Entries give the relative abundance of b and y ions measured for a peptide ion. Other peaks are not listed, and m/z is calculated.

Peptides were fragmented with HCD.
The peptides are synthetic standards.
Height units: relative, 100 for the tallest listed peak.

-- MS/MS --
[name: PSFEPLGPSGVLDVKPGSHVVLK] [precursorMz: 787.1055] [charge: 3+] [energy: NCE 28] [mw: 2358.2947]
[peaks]
147.113: 8 (y1);
185.092: 19 (b2);
260.197: 6 (y2);
332.160: 11 (b3);
359.265: 4 (y3);
418.753: 3 (y8 2+);
461.203: 58 (b4);
482.801: 6 (y9 2+);
532.335: 8 (y10 2+);
589.848: 3 (y11 2+);
671.340: 9 (b6);
728.361: 5 (b7);
816.478: 14 (y16 2+);
836.499: 39 (y8);
844.988: 23 (y17 2+);
901.530: 9 (y18 2+);
950.057: 100 (y19 2+);
1014.578: 11 (y20 2+);
1068.536: 6 (b11);
1088.112: 11 (y21 2+);
1131.628: 8 (y22 2+);
1296.647: 5 (b13)

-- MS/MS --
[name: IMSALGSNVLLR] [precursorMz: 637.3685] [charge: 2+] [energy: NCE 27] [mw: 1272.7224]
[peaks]
175.119: 23 (y1);
245.132: 34 (b2);
288.203: 28 (y2);
332.164: 13 (b3);
401.287: 5 (y3);
403.201: 19 (b4);
436.272: 8 (y8 2+);
515.306: 7 (y10 2+);
516.285: 8 (b5);
573.307: 12 (b6);
580.826: 11 (y11 2+);
701.430: 16 (y6);
758.452: 100 (y7);
871.536: 33 (y8);
942.573: 17 (y9);
1029.605: 87 (y10);
1160.646: 14 (y11)

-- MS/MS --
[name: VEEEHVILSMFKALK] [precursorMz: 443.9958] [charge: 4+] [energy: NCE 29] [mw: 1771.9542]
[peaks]
147.113: 44 (y1);
229.118: 42 (b2);
230.168: 2 (y4 2+);
260.197: 14 (y2);
303.702: 20 (y5 2+);
312.635: 14 (b5 2+);
331.234: 41 (y3);
358.161: 3 (b3);
362.169: 5 (b6 2+);
369.223: 18 (y6 2+);
412.739: 42 (y7 2+);
418.711: 2 (b7 2+);
429.593: 26 (y11 3+);
459.329: 42 (y4);
469.281: 29 (y8 2+);
472.607: 10 (y12 3+);
475.253: 2 (b8 2+);
487.203: 1 (b4);
515.622: 28 (y13 3+);
518.769: 3 (b9 2+);
525.823: 22 (y9 2+);
558.636: 49 (y14 3+);
575.357: 17 (y10 2+);
606.397: 92 (y5);
624.262: 60 (b5);
643.886: 25 (y11 2+);
708.408: 14 (y12 2+);
723.331: 7 (b6);
737.438: 33 (y6);
757.390: 1 (b13 2+);
772.929: 4 (y13 2+);
824.470: 100 (y7);
836.415: 7 (b7);
937.554: 30 (y8);
949.499: 2 (b8);
1036.531: 4 (b9);
1149.706: 2 (y10)

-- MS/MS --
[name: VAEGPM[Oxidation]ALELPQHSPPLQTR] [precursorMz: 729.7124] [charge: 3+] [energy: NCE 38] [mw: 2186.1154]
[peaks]
171.113: 42 (b2);
175.119: 29 (y1);
276.167: 6 (y2);
300.155: 6 (b3);
307.685: 2 (y5 2+);
356.211: 12 (y6 2+);
357.177: 5 (b4);
404.225: 7 (y3);
468.257: 8 (y8 2+);
532.286: 2 (y9 2+);
580.812: 16 (y10 2+);
614.362: 18 (y5);
637.354: 3 (y11 2+);
711.415: 100 (y6);
758.418: 4 (y13 2+);
793.936: 5 (y14 2+);
798.447: 53 (y7);
935.506: 24 (y8);
1007.009: 6 (b19 2+);
1063.564: 4 (y9);
1160.617: 44 (y10);
1273.701: 8 (y11);
1402.744: 5 (y12)

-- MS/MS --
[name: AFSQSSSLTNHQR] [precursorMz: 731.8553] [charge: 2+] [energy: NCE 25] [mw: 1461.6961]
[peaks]
175.119: 5 (y1);
219.113: 17 (b2);
303.178: 12 (y2);
306.145: 5 (b3);
440.236: 6 (y3);
515.257: 5 (y9 2+);
554.279: 8 (y4);
579.286: 19 (y10 2+);
622.803: 100 (y11 2+);
655.327: 27 (y5);
696.337: 21 (y12 2+);
768.411: 13 (y6);
855.443: 25 (y7);
942.475: 29 (y8);
1029.507: 48 (y9);
1157.566: 5 (y10);
1160.533: 5 (b11);
1244.598: 18 (y11)

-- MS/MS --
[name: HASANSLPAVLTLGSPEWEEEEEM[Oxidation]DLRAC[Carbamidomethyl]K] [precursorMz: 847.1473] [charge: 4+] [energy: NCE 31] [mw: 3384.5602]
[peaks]
147.113: 15 (y1);
209.103: 18 (b2);
341.169: 18 (b7 2+);
389.696: 27 (b8 2+);
425.214: 38 (b9 2+);
474.749: 29 (b10 2+);
568.247: 37 (b6);
647.366: 14 (y5);
681.331: 100 (b7);
777.824: 11 (y12 2+);
823.431: 16 (b17 2+);
849.421: 71 (b9);
870.864: 14 (y13 2+);
948.490: 57 (b10);
983.911: 42 (y15 2+);
1027.427: 29 (y16 2+);
1038.471: 14 (y8);
1045.513: 9 (b20 2+);
1055.938: 57 (y17 2+);
1080.492: 10 (b29 3+);
1112.480: 30 (y18 2+);
1163.004: 18 (y19 2+);
1219.546: 13 (y20 2+);
1426.650: 12 (b26 2+)

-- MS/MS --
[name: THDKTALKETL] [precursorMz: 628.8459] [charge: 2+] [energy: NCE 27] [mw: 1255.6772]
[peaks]
132.102: 9 (y1);
233.150: 24 (y2);
239.114: 69 (b2);
354.141: 26 (b3);
362.192: 7 (y3);
448.253: 18 (b8 2+);
482.236: 16 (b4);
490.287: 16 (y4);
512.775: 71 (b9 2+);
563.299: 100 (b10 2+);
578.322: 33 (y10 2+);
583.283: 8 (b5);
603.371: 9 (y5);
654.321: 12 (b6);
674.408: 10 (y6);
767.405: 29 (b7);
775.456: 18 (y7);
895.500: 21 (b8);
903.551: 21 (y8);
1018.578: 63 (y9);
1024.542: 14 (b9)

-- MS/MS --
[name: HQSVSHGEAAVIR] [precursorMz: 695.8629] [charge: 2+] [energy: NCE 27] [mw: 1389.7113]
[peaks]
175.119: 27 (y1);
266.125: 82 (b2);
452.225: 12 (b4);
627.333: 61 (y12 2+);
676.316: 14 (b6);
715.410: 19 (y7);
852.469: 17 (y8);
939.501: 38 (y9);
1038.569: 22 (y10);
1125.601: 100 (y11);
1253.660: 21 (y12)

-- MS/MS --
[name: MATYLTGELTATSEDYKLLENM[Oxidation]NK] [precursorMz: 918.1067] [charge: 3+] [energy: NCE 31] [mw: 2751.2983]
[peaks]
131.081: 2 (y2 2+);
147.113: 12 (y1);
203.085: 80 (b2);
261.156: 28 (y2);
304.133: 100 (b3);
408.191: 21 (y3);
467.196: 13 (b4);
522.234: 46 (y4);
580.280: 8 (b5);
584.805: 6 (y9 2+);
642.319: 6 (y10 2+);
651.277: 41 (y5);
681.328: 5 (b6);
738.349: 4 (b7);
750.356: 7 (y12 2+);
764.361: 38 (y6);
800.880: 14 (y13 2+);
836.398: 23 (y14 2+);
867.392: 9 (b8);
877.445: 43 (y7);
886.922: 30 (y15 2+);
943.464: 19 (y16 2+);
1005.540: 23 (y8);
1007.986: 10 (y17 2+);
1036.496: 30 (y18 2+);
1051.522: 2 (b19 2+);
1087.020: 41 (y19 2+);
1143.562: 20 (y20 2+);
1168.603: 27 (y9);
1225.094: 6 (y21 2+);
1275.618: 4 (y22 2+);
1283.630: 14 (y10);
1412.673: 10 (y11);
1499.705: 20 (y12);
1600.752: 20 (y13);
1671.789: 14 (y14);
1772.837: 10 (y15)

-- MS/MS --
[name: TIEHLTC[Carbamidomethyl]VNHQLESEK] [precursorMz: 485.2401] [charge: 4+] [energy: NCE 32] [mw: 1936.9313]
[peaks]
147.113: 54 (y1);
215.139: 50 (b2);
241.124: 3 (b4 2+);
276.155: 9 (y2);
363.187: 54 (y3);
435.719: 33 (y7 2+);
445.215: 6 (b11 3+);
481.241: 31 (b4);
492.230: 24 (y4);
492.741: 24 (y8 2+);
532.260: 85 (y13 3+);
542.275: 17 (y9 2+);
575.274: 49 (y14 3+);
594.325: 10 (b5);
603.290: 9 (b10 2+);
605.314: 48 (y5);
612.969: 47 (y15 3+);
622.290: 55 (y10 2+);
667.320: 7 (b11 2+);
672.814: 100 (y11 2+);
695.372: 4 (b6);
723.862: 4 (b12 2+);
729.356: 94 (y12 2+);
733.373: 44 (y6);
788.383: 4 (b13 2+);
797.886: 22 (y13 2+);
855.403: 6 (b7);
862.407: 7 (y14 2+);
870.432: 23 (y7);
984.474: 20 (y8);
1068.514: 4 (b9);
1083.543: 9 (y9);
1243.574: 5 (y10);
1344.621: 5 (y11)